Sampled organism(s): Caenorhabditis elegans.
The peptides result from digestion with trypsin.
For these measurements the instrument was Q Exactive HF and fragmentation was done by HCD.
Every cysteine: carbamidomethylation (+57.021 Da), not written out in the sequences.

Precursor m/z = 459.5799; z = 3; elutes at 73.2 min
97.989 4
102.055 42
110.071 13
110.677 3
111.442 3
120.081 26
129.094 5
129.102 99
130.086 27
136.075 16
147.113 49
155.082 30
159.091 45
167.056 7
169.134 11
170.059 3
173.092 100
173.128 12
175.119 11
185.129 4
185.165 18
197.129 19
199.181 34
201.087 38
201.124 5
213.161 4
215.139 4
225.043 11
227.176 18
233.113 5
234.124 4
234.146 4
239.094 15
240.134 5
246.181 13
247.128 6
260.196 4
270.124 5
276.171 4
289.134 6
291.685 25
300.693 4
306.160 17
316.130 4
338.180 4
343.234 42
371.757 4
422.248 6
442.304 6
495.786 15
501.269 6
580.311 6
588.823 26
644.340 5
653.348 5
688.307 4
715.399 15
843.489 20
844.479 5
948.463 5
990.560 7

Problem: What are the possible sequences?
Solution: AEWFKDEKPVK (0.99)

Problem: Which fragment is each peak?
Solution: 102.055 immonium E, 120.081 immonium F, 129.102 y_1-18, 130.086 y_1-17, 147.113 y_1, 159.091 immonium W, 169.134 internal-PV-28, 173.092 a_2, 197.129 internal-PV, 201.087 b_2, 246.181 y_2, 276.171 internal-FK, 291.685 y_5-18^2, 300.693 y_5^2, 316.130 internal-EW, 343.234 y_3, 422.248 y_7^2, 495.786 y_8^2, 501.269 internal-KDEK, 580.311 y_9-17^2, 588.823 y_9^2, 644.340 y_10-18^2, 653.348 y_10^2, 715.399 y_6, 843.489 y_7, 990.560 y_8

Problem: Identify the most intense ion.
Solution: Ion a_2 is the peak at m/z 173.092: the first 2 residues (AE), charge 1+, minus CO.

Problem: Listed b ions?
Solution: b2.

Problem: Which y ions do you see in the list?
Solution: y1, y2, y3, y5, y6, y7, y8, y9 and y10.